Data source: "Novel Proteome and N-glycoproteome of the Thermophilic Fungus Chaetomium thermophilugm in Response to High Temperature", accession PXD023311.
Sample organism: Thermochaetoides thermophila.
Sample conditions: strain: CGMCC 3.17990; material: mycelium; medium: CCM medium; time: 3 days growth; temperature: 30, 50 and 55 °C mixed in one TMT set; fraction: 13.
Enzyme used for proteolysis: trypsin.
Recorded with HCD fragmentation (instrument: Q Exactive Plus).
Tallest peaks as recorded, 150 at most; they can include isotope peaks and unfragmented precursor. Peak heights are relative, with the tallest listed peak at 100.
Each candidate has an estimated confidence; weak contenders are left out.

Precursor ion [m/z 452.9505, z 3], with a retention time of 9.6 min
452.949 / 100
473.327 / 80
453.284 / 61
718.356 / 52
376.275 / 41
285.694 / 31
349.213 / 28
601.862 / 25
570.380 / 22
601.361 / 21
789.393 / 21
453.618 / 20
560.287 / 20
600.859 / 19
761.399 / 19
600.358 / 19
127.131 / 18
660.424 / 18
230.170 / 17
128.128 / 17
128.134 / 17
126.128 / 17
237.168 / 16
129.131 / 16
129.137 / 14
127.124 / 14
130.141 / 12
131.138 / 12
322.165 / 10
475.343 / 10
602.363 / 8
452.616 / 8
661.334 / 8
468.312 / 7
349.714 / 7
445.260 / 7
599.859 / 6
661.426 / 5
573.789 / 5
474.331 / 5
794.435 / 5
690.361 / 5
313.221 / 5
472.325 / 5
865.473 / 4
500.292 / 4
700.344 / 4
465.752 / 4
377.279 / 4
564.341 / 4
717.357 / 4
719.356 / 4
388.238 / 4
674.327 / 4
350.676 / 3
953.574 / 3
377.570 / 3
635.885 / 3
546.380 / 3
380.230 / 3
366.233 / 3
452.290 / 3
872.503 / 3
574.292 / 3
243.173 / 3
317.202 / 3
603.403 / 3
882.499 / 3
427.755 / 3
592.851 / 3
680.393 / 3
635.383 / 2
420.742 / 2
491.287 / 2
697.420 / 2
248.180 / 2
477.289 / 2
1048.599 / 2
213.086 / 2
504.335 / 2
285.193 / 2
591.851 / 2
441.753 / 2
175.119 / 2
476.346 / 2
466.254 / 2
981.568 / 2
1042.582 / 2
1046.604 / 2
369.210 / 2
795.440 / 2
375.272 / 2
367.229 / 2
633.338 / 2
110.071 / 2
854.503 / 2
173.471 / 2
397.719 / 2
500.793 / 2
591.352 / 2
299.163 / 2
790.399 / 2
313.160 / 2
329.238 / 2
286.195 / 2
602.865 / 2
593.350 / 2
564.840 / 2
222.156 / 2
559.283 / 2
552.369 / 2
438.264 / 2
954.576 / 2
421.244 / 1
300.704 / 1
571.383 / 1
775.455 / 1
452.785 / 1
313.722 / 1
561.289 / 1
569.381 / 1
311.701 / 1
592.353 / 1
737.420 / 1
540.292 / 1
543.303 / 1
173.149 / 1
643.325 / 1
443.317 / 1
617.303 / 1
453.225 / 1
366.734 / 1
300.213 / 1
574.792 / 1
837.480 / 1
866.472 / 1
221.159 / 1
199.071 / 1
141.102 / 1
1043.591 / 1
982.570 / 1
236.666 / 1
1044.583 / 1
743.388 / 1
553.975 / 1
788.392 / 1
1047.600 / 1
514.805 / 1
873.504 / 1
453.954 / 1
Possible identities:
#1 [TMT6plex]-VRPN[Deamidated]GGAVK[TMT6plex]: 99%
Theoretical neutral mass: 1355.8291 Da
Share of listed intensity explained: 47%
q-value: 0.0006
From protein: Serine hydrolase-like protein (CTHT_0028350, G0S7J3)
Location: 224-232
Organism: Chaetomium thermophilum
Order taken from the database: none
Fragment assignments: y1 376.275, y2 475.343, y3 546.380, y4 603.403, y5 660.424, y6 775.455, y7 872.503, y8^2 514.805, b1 329.238, b2^2 243.173, b4 697.420, b4^2 349.213, b7 882.499, b7^2 441.753, b8 981.568, b8^2 491.287, b2-NH3 468.312, b4-NH3 680.393, b5-NH3 737.420, b5-NH3^2 369.210, b6-NH3 794.435, b6-NH3^2 397.719, b7-NH3 865.473, a7 854.503, a8 953.574, prec^3 452.949, intact tag 230.170, reporter ion 126.128, reporter ion 127.124, reporter ion 127.131, reporter ion 128.128, reporter ion 128.134, reporter ion 129.131, reporter ion 129.137, reporter ion 130.141, reporter ion 131.138, b4^2+i 349.714, y1+i 377.279, prec^3+i 453.284, prec^3+2i 453.618, prec^3+3i 453.954, y2+i 476.346, y5+i 661.426, b6-NH3+i 795.440, b7-NH3+i 866.472, y7+i 873.504, a8+i 954.576, b8+i 982.570